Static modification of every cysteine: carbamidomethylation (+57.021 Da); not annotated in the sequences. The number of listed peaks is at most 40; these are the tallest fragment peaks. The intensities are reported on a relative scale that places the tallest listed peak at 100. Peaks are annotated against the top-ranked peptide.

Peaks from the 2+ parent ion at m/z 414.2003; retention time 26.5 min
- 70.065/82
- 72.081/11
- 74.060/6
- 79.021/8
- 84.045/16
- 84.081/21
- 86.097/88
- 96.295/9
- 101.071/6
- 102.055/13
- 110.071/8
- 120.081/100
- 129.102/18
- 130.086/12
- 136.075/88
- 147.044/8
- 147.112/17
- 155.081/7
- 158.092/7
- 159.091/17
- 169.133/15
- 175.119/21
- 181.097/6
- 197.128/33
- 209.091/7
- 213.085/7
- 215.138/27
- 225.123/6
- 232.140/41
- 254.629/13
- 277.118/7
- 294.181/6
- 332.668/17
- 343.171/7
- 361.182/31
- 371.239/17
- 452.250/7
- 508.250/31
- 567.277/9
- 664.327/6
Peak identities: 147.112: y1 +K; 294.181: y2 +F; 452.250: y4 +AS; 567.277: y5 +D; 664.327: y6 +P; 332.668: y6++; 129.102: y1-H2O; 130.086: y1-NH3; 213.085: int PD; 70.065: imm P; 84.081: imm K-NH3; 120.081: imm F; 136.075: imm Y
Putative IDs:
  YPDASFK (99%)
Chemical formula: C39H54N8O12; Precursor error: -0.1 ppm; Matched intensity: 46%; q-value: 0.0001; From protein: Putative aminohydrolase SsnA (ssnA, Q46812); Position in protein: 41-47; Taxon: Escherichia coli; Residues whose order the peaks leave open: A4-S5

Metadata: Sample source (organism): Escherichia coli. Cleaved with trypsin. Tandem mass spectra were obtained on Q Exactive by means of HCD fragmentation.